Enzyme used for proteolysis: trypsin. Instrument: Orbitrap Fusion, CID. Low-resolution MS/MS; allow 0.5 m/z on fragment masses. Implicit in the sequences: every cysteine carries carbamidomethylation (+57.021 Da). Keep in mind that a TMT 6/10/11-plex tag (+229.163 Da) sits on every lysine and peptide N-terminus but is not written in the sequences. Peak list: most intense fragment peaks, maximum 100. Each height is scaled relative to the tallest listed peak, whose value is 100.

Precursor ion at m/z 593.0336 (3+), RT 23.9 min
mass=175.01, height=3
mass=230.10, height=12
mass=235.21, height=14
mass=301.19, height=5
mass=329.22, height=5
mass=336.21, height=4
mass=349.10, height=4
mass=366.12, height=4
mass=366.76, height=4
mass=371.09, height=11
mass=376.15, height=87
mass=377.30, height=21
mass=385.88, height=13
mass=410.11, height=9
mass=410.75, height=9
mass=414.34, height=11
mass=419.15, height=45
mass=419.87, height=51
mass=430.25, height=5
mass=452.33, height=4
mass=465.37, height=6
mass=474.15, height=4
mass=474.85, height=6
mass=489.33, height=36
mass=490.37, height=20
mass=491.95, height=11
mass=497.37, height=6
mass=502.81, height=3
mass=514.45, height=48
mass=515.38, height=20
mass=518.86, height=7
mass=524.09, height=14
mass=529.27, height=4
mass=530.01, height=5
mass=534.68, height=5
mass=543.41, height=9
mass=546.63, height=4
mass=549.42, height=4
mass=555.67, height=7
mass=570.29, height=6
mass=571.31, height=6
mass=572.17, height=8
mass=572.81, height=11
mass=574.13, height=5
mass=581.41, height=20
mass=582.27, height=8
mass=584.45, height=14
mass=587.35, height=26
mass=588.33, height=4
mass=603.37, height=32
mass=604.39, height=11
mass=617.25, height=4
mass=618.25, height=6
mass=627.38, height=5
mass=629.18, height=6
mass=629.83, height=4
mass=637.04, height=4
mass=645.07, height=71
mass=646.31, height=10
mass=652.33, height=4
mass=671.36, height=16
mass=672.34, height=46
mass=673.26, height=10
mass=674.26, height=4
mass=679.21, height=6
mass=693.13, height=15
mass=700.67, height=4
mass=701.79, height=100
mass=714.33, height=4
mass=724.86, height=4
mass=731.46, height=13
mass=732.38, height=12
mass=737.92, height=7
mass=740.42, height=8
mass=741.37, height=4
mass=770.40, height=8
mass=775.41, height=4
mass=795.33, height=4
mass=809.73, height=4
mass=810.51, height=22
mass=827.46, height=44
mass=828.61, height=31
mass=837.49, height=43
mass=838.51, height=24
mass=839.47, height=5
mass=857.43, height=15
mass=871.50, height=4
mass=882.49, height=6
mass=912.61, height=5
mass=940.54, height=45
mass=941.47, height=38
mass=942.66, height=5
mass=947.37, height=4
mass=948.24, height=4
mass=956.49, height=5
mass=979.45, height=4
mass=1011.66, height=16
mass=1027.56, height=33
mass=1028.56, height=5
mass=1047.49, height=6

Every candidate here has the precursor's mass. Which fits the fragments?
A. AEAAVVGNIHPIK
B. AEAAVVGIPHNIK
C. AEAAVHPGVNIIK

Answer: B
How many b and y ions does each candidate match? 14 for A, 18 for B and 11 for C.

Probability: 99%
Annotated peaks:
- b12++, 701.79
- y1, 376.15
- b11++, 645.07
- b8, 940.54
- y5++, 419.15
- b7, 827.46
- y5, 837.49
- y2, 489.33
- y3, 603.37
- y5 13C, 838.51
- y1 13C, 377.30
- b5, 671.36
- b6++, 385.88
- b7++, 414.34
- y3 13C, 604.39
- b6, 770.40
- y4, 740.42
- b2, 430.25
- b1, 301.19
- y4 13C, 741.37